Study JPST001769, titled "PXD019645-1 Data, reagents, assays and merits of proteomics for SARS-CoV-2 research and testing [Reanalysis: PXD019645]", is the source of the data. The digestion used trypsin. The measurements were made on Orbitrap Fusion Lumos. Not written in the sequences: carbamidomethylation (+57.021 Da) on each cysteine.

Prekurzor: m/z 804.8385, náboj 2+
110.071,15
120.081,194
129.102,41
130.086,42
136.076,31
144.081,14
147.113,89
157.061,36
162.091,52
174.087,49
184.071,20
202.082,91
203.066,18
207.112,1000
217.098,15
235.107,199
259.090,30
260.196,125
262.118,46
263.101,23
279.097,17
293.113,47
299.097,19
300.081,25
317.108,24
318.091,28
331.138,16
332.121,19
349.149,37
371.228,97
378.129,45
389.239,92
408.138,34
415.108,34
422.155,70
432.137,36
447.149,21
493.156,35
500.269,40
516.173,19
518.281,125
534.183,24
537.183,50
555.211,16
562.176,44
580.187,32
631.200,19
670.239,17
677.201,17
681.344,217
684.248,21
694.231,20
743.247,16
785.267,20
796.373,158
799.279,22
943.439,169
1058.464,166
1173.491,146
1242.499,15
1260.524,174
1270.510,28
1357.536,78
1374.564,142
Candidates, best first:
1. SFNSDDFDYEELK, very high
Elemental formula: C71H97N15O28
Calculated monoisotopic mass: 1607.6627 Da
Explained intensity: 90%
Backbone bonds with an ion: 11 of 12
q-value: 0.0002
Stretches of unproven order: S1-F2
Annotation: imm(F) (120.081), y1-H2O (129.102), y1-NH3 (130.086), imm(Y) (136.076), y1 (147.113), internal NS-CO (174.087), internal NS-H2O (184.071), internal NS (202.082), internal SD (203.066), a2 (207.112), b2-H2O (217.098), b2 (235.107), internal EE (259.090), y2 (260.196), internal FN (262.118), internal DF (263.101), internal DY (279.097), internal YE (293.113), internal NSD-H2O (299.097), internal SDD-H2O (300.081), internal NSD (317.108), internal SDD (318.091), b3-H2O (331.138), b3-NH3 (332.121), b3 (349.149), y3-H2O (371.228), internal DDF (378.129), y3 (389.239), internal DYE (408.138), internal YEE (422.155), internal NSDD (432.137), internal DDFD (493.156), y4-H2O (500.269), y4 (518.281), b5-NH3 (534.183), internal DYEE (537.183), internal FDYE (555.211), y5 (681.344), y6 (796.373), y7 (943.439), y8 (1058.464), y9 (1173.491), y10 (1260.524), y11-NH3 (1357.536), y11 (1374.564)